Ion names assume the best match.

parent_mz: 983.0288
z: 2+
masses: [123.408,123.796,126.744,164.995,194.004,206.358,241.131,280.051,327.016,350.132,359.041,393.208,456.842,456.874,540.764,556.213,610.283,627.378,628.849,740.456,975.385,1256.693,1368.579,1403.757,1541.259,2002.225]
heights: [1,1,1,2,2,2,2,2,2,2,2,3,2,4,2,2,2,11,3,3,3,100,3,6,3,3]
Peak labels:
y5	627.378
y6 +L	740.456
y10	1256.693
y10^2	628.849
y11 +F	1403.757
int(YDA)	350.132
Best candidate: VIYDAFPQYQLPEIIR
Conf.: 0.90
Competing matches: none found
Molecular formula: C94H141N21O25; Theoretical neutral mass: 1964.0407 Da; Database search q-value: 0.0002; Neutral mass: 1964.043 Da; Order taken from the database: V1-A5, P7-Q10, P12-R16

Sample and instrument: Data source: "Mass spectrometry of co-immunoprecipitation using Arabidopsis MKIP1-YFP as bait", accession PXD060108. The biological material was derived from Arabidopsis thaliana. Protease used: trypsin. The instrument used was Q Exactive. Peaks come from MaxQuant's processed lists, in which most multiply charged fragments are given as 1+.